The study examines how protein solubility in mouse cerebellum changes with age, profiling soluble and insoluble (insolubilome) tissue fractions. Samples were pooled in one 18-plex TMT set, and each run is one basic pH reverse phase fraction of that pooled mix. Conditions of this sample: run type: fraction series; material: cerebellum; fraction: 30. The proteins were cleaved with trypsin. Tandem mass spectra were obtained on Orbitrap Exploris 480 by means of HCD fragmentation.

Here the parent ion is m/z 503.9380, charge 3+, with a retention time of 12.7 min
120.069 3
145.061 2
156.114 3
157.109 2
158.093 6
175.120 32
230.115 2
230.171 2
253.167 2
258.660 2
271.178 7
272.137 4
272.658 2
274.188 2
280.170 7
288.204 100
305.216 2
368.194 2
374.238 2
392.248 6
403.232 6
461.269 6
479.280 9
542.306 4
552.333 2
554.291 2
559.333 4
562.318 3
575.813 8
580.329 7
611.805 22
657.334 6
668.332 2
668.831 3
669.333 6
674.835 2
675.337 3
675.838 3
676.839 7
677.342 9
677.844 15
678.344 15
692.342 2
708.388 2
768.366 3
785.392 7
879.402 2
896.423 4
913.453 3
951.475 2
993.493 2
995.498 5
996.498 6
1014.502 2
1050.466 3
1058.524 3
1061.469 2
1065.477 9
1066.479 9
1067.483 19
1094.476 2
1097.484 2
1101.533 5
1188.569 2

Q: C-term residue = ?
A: Arginine (R)

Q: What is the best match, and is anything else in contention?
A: [TMTpro]-SSTQQDRDLR
Chance of being right: 99%

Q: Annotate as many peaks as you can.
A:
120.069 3 ?
145.061 2 ?
156.114 3 ?
157.109 2 y1-H2O
158.093 6 y1-NH3
175.120 32 y1
230.115 2 TQ internal
230.171 2 ?
253.167 2 ?
258.660 2 ?
271.178 7 y2-NH3
272.137 4 DR internal
272.658 2 ?
274.188 2 ?
280.170 7 y4²⁺
288.204 100 y2
305.216 2 whole tag
368.194 2 ?
374.238 2 ?
392.248 6 b1
403.232 6 y3
461.269 6 b2-H2O
479.280 9 b2
542.306 4 y4-NH3
552.333 2 a3
554.291 2 b7²⁺
559.333 4 y4
562.318 3 b3-H2O
575.813 8 ?
580.329 7 b3
611.805 22 b8²⁺
657.334 6 y5-NH3
668.332 2 ?
668.831 3 ?
669.333 6 ?
674.835 2 ?
675.337 3 ?
675.838 3 ?
676.839 7 ?
677.342 9 ?
677.844 15 ?
678.344 15 ?
692.342 2 ?
708.388 2 b4
768.366 3 ?
785.392 7 y6-NH3
879.402 2 ?
896.423 4 ?
913.453 3 y7-NH3
951.475 2 b6
993.493 2 ?
995.498 5 ?
996.498 6 ?
1014.502 2 y8-NH3
1050.466 3 ?
1058.524 3 ?
1061.469 2 ?
1065.477 9 ?
1066.479 9 ?
1067.483 19 ?
1094.476 2 ?
1097.484 2 ?
1101.533 5 y9-NH3
1188.569 2 ?

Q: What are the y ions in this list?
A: y1, y2, y3 and y4.